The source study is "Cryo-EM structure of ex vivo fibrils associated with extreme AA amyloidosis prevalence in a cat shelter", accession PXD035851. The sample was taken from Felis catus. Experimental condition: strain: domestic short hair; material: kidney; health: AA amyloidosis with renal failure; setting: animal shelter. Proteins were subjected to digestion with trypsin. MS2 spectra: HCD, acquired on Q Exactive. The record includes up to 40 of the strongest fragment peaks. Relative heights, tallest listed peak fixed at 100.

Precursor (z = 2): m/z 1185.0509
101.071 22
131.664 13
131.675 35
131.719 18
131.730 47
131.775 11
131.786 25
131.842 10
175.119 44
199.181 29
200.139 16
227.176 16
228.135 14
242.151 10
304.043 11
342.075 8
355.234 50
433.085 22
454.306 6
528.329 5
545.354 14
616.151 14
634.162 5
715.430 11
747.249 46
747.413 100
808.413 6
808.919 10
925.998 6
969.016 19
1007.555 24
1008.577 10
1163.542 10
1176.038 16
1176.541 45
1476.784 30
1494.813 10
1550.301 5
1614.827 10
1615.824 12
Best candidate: C[Pyro-carbamidomethyl]C[Carbamidomethyl]ESNLEPLFEGYIETLRR - 40%
What each peak is:
175.119,y_1
545.354,y_4
1007.555,y_8
747.413,y_12²⁺
969.016,y_16²⁺
304.043,b_2
433.085,b_3
634.162,b_5
747.249,b_6
528.329,y_4-NH3
1476.784,y_12-NH3
616.151,b_5-H2O
1176.038,prec-H2O²⁺
1176.541,prec-NH3²⁺
200.139,internal-NL-CO
228.135,internal-NL